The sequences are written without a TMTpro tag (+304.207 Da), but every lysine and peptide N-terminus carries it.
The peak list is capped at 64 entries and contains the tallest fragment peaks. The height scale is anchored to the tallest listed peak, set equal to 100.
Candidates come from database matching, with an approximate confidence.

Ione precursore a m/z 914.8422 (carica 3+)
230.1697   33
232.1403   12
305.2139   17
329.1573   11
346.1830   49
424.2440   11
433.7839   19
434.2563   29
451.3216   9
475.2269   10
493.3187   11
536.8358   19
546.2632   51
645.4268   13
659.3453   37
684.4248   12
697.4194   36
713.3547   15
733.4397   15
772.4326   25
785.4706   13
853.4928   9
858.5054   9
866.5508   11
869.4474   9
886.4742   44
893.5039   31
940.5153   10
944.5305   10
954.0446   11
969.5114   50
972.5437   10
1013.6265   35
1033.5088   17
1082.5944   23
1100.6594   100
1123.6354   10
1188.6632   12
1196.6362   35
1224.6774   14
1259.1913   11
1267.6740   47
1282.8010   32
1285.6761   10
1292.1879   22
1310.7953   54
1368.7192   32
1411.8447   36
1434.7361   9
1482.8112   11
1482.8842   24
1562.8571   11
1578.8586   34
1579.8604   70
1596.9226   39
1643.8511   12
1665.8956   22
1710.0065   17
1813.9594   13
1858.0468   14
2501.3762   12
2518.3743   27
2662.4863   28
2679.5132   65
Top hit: EKFSPLTANLM[Oxidation]NLLAENGR [99%]
Precursor mass error: +0.6 ppm | Intensity explained: 64% | Cleavages seen: 16 of 18 | Source protein: ATP synthase peripheral stalk subunit OSCP, mitochondrial (Atp5po, Q9DB20)
Fragment ions:
230.1697   33 none
232.1403   12 y2+
305.2139   17 tag ion
329.1573   11 y3-NH3+
346.1830   49 y3+
424.2440   11 none
433.7839   19 b2++
434.2563   29 b1+
451.3216   9 none
475.2269   10 y4+
493.3187   11 none
536.8358   19 none
546.2632   51 y5+
645.4268   13 none
659.3453   37 y6+
684.4248   12 none
697.4194   36 b7-H2O++
713.3547   15 none
733.4397   15 none
772.4326   25 y7+
785.4706   13 none
853.4928   9 none
858.5054   9 none
866.5508   11 b2+
869.4474   9 y8-NH3+
886.4742   44 y8+
893.5039   31 p-CH4SO+++
940.5153   10 none
944.5305   10 none
954.0446   11 none
969.5114   50 y9-CH4SO+
972.5437   10 none
1013.6265   35 b3+
1033.5088   17 y9+
1082.5944   23 y10-CH4SO+
1100.6594   100 b4+
1123.6354   10 none
1188.6632   12 none
1196.6362   35 y11-CH4SO+
1224.6774   14 none
1259.1913   11 none
1267.6740   47 y12-CH4SO+
1282.8010   32 a6+
1285.6761   10 none
1292.1879   22 none
1310.7953   54 b6+
1368.7192   32 y13-CH4SO+
1411.8447   36 b7+
1434.7361   9 none
1482.8112   11 none
1482.8842   24 b8+
1562.8571   11 none
1578.8586   34 y15-CH4SO+
1579.8604   70 none
1596.9226   39 b9+
1643.8511   12 none
1665.8956   22 y16-CH4SO+
1710.0065   17 b10+
1813.9594   13 none
1858.0468   14 none
2501.3762   12 none
2518.3743   27 none
2662.4863   28 none
2679.5132   65 none

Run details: Species of origin: Mus musculus. Sample details: strain: C57BL/6J; genotype: wild type; mixed in run: ages 6, 15, 24 and 30 months. Protease for the digest: trypsin. MS used: Orbitrap Fusion Lumos.